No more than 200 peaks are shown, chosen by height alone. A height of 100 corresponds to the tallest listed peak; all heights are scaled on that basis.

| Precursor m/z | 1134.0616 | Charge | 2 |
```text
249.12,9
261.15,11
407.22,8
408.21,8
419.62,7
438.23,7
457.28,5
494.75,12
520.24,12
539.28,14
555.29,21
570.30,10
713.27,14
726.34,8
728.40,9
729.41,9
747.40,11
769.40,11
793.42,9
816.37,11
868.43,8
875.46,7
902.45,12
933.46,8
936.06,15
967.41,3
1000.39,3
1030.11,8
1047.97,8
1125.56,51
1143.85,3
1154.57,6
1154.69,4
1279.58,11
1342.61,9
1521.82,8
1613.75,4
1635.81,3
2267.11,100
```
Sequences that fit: {"TFGVDLIQNYSNFNVFFNK": "very likely"}
Calculated mass: 2266.1059 Da | Bond coverage: 5 of 18 | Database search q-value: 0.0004 | Order not fixed by the main ion series: T1-F2, G3-D5, L6-N14, N18-K19
Interpreted peaks: 261.15 y(2), 555.29 y(4), 249.12 b(2), 520.24 b(5), 1613.75 b(14), 728.40 b(7)-H2O, 1125.56 prec-NH3++, 2267.11 prec

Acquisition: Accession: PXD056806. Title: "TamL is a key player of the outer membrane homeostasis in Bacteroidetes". Sample source (organism): Flavobacterium johnsoniae. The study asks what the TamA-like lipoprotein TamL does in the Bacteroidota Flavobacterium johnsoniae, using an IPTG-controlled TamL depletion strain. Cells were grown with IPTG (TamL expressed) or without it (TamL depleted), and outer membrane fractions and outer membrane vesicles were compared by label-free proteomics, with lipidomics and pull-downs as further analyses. Sample conditions: medium: CYE medium. Digestion: trypsin. Note that the instrument was timsTOF Pro.